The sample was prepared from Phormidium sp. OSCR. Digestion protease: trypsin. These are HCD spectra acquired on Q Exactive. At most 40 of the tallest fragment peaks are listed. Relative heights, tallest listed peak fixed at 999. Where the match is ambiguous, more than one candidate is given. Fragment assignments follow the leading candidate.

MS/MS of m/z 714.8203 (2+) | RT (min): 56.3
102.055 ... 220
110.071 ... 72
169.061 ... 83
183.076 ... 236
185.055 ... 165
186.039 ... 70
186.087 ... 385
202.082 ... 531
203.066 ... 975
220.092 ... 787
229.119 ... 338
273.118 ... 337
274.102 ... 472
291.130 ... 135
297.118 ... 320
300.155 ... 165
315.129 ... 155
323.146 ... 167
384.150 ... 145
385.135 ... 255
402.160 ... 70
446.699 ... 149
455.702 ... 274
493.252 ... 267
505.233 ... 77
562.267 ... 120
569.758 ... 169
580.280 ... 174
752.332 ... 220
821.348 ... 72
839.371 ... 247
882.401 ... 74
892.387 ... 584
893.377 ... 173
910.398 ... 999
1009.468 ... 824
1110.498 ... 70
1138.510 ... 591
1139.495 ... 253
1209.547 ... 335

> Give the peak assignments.
102.055: imm(E)
110.071: imm(H)
169.061: b2-NH3
186.087: b2
202.082: y2-H2O
203.066: y2-NH3
220.092: y2
229.119: internal-VE
273.118: y3-H2O
274.102: y3-NH3
291.130: y3
297.118: internal-EAN-H2O
300.155: internal-AVE
315.129: internal-EAN
323.146: b3
402.160: y4-H2O
446.699: b10-H2O^2+
455.702: b10^2+
493.252: b5
505.233: b11^2+
562.267: b6-H2O
569.758: b12^2+
580.280: b6
752.332: b8
821.348: b9-H2O
839.371: b9
882.401: a10
892.387: b10-H2O
893.377: b10-NH3
910.398: b10
1009.468: b11
1138.510: b12
1209.547: b13

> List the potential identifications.
* ANHGLSGDSAVEANS: very high, 99%

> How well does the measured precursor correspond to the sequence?
Compared with the calculated m/z (714.8211), the error amounts to -1.2 ppm.

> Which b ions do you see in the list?
b2, b3, b5, b6, b8, b9, b10, b11, b12 and b13.